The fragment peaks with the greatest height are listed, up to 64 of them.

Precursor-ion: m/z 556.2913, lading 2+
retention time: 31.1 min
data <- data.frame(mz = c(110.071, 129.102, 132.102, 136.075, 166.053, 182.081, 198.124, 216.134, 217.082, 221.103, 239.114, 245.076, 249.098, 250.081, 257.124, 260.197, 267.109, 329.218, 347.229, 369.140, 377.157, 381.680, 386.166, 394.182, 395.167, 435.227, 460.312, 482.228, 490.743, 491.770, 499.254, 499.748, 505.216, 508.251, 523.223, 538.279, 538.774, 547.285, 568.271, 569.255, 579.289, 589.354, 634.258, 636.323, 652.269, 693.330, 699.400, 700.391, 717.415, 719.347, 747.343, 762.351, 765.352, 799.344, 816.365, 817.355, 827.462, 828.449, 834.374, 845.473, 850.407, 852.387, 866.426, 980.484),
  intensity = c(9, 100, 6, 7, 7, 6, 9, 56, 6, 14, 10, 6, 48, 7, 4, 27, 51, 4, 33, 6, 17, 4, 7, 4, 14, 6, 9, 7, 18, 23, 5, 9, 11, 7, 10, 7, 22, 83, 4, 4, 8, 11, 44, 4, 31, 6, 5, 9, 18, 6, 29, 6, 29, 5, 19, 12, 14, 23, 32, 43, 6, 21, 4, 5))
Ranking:
1. EHQQEISKI: almost certain, 99%
Mods: none | Calculated monoisotopic mass: 1110.5669 Da | Matched intensity: 72% | Backbone bonds with an ion: 8 of 8 | Protein match: Serine/threonine-protein kinase MRCK beta (CDC42BPB, Q9Y5S2) | Measured neutral mass: 1110.568 Da | Residues whose order the peaks leave open: none
Interpreted peaks: 132.102 = y1 | 260.197 = y2 | 347.229 = y3 | 460.312 = y4 | 589.354 = y5 | 717.415 = y6 | 845.473 = y7 | 491.770 = y8^2 | 267.109 = b2 | 395.167 = b3 | 523.223 = b4 | 652.269 = b5 | 765.352 = b6 | 852.387 = b7 | 980.484 = b8 | 490.743 = b8^2 | 329.218 = y3-H2O | 699.400 = y6-H2O | 700.391 = y6-NH3 | 827.462 = y7-H2O | 828.449 = y7-NH3 | 249.098 = b2-H2O | 377.157 = b3-H2O | 505.216 = b4-H2O | 634.258 = b5-H2O | 747.343 = b6-H2O | 834.374 = b7-H2O | 482.228 = b8-NH3^2 | 239.114 = a2 | 547.285 = parent-H2O^2 | 198.124 = SK-H2O internal | 216.134 = SK internal | 257.124 = QQ internal | 386.166 = QQE internal | 394.182 = HQQ internal | 499.254 = QQEI internal | 110.071 = imm H

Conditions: Taxon: Homo sapiens. Conditions of this sample: extract: HLA-I bound peptides (immunoprecipitation). The peptides under study were measured in the absence of a protease digestion step. Instrument used: Orbitrap Fusion Lumos. Fragmentation used: HCD.